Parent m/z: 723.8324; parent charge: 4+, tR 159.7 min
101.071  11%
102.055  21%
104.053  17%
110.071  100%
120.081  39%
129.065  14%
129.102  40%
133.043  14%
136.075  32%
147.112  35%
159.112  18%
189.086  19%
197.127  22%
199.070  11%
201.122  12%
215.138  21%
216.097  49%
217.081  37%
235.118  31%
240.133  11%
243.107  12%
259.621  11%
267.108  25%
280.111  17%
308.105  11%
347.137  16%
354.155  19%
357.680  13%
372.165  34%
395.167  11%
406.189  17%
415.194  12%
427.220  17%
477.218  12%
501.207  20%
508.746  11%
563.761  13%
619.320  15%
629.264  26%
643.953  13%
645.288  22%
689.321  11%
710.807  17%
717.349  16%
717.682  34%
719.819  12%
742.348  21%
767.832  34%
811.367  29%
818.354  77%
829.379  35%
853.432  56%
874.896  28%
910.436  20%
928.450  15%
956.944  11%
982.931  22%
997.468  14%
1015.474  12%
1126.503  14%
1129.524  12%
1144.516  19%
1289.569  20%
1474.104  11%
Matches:
  AYHEQLSVSEITNMC[Carbamidomethyl]FEPHNQMVK (0.99)
Monoisotopic mass: 2891.3041 Da
Matched intensity: 86%
Cleavages seen: 15 of 23
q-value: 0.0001
Neutral mass: 2891.300 Da
Fragment annotation: [(147.112, "y1"), (619.320, "y5"), (853.432, "y7"), (427.220, "y7^2"), (1289.569, "y10"), (645.288, "y10^2"), (710.807, "y11^2"), (767.832, "y12^2"), (818.354, "y13^2"), (874.896, "y14^2"), (982.931, "y16^2"), (372.165, "b3"), (501.207, "b4"), (629.264, "b5"), (742.348, "b6"), (829.379, "b7"), (415.194, "b7^2"), (928.450, "b8"), (1015.474, "b9"), (1144.516, "b10"), (129.102, "y1-18"), (354.155, "b3-18"), (811.367, "b7-18"), (406.189, "b7-18^2"), (910.436, "b8-18"), (997.468, "b9-18"), (1126.503, "b10-18"), (563.761, "b10-18^2"), (189.086, "int(SE-28)"), (197.127, "int(IT-18)"), (199.070, "int(SE-18)"), (201.122, "int(LS)"), (215.138, "int(IT)"), (216.097, "int(TN)"), (217.081, "int(SE)"), (235.118, "int(PH)"), (243.107, "int(NQ)"), (267.108, "int(HE)"), (280.111, "int(C[Carbamidomethyl]F-28)"), (308.105, "int(C[Carbamidomethyl]F)"), (347.137, "int(TNM)"), (395.167, "int(HEQ)"), (477.218, "int(PHNQ)"), (101.071, "imm Q"), (102.055, "imm E"), (104.053, "imm M"), (110.071, "imm H"), (120.081, "imm F"), (133.043, "imm C(cam)"), (136.075, "imm Y")]

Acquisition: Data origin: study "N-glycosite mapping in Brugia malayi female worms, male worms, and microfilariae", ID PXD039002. The sample derives from Brugia malayi. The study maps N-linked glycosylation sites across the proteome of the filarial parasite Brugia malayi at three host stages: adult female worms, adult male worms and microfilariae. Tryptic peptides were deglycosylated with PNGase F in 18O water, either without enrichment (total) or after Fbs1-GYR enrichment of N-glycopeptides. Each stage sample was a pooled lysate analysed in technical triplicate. Sample conditions: material: whole worms; time: adult male; treatment: PNGase F deglycosylation in 18O water; extract: total tryptic peptides (no enrichment). The enzyme used for digestion was trypsin. The instrument in this experiment was Q Exactive.